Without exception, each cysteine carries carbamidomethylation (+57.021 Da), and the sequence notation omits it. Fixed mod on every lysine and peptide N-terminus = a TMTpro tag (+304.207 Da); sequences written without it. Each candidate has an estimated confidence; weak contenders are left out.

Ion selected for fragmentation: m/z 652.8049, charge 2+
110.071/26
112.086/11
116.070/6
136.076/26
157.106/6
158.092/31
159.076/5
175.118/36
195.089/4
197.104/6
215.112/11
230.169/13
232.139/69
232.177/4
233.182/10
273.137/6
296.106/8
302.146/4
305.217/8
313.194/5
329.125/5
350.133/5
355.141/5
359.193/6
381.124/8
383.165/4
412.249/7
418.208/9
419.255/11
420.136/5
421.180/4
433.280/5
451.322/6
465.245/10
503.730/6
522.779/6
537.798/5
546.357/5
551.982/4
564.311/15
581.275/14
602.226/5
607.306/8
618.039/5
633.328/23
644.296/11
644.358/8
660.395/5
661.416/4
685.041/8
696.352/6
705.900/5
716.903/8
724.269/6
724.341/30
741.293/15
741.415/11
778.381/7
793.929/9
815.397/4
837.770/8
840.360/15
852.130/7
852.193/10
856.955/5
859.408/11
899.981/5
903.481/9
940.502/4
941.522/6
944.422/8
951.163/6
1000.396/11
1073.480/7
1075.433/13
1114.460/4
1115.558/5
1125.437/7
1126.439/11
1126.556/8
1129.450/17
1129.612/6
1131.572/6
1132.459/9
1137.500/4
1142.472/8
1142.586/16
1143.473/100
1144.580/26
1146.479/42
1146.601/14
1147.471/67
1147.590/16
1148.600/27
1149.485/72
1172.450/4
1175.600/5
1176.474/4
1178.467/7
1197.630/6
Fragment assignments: y1 (175.118), y2 (232.139), y4 (418.208), y5 (581.275), y6 (741.293), y7 (840.360), b1 (465.245), b2 (564.311), b3 (724.341), b5 (944.422), b6 (1073.480), y1-H2O (157.106), y1-NH3 (158.092), y2-NH3 (215.112), y6-NH3 (724.269), a3 (696.352), prec-NH3(2+) (644.296), internal YGE (350.133), internal CYG (381.124), immonium R-NH3 (112.086), immonium Y (136.076)
Proposed peptide: CVCYGEGR - 0.99
PTMs: only the fixed ones
Matched intensity: 28%
Backbone bonds with an ion: 7 of 7
Protein's organism: Homo sapiens
Neutral mass: 1303.595 Da
Cleavage: one end was not made by the enzyme

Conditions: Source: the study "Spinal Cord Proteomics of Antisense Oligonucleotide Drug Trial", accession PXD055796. The material is from Homo sapiens. Experimental condition: run type: fraction series; material: spinal cord tissue; extract: high-pH reversed-phase peptide fraction; fraction: 55. Protein digestion was performed with trypsin. MS/MS on Orbitrap Astral, fragmentation by HCD.